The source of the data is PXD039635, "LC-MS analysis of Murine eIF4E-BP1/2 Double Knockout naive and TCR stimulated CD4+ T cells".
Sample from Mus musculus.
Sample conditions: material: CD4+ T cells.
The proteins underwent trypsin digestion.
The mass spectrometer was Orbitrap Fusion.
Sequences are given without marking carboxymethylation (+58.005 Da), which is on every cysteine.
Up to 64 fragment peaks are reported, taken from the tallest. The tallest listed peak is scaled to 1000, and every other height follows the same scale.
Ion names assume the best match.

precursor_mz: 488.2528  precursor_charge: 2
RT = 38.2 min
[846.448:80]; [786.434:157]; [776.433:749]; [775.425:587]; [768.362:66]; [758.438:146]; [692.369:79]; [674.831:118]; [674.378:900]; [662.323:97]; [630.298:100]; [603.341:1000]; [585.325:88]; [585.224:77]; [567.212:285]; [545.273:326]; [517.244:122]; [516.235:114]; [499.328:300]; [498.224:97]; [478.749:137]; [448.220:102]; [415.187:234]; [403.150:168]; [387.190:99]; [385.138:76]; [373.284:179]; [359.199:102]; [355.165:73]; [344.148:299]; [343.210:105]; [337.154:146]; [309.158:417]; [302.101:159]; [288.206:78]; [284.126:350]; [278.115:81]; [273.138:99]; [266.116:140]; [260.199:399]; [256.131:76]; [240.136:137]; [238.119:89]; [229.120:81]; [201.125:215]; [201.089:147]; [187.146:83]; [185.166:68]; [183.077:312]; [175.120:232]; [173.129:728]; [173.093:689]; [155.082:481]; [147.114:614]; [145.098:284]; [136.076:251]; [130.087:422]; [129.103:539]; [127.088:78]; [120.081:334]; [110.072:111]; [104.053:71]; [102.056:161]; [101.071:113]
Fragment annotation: 147.114 [y1+], 260.199 [y2+], 373.284 [y3+], 603.341 [y5+], 674.378 [y6+], 775.425 [y7+], 201.089 [b2+], 129.103 [y1-H2O+], 130.087 [y1-NH3+], 585.325 [y5-H2O+], 183.077 [b2-H2O+], 284.126 [b3-H2O+], 355.165 [b4-H2O+], 585.224 [b6-H2O+], 102.056 [a1+], 173.093 [a2+], 302.101 [internal-ADD], 344.148 [internal-DDL], 403.150 [internal-TADD], 415.187 [internal-ADDL]
Peptide: EATADDLIK
Reliability: 0.99
PTMs: none; Theoretical neutral mass: 974.4920 Da; Mass error: -1.0 ppm; Share of listed intensity explained: 49%; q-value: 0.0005; Source protein: DNA damage-binding protein 1 (Ddb1, Q3U1J4)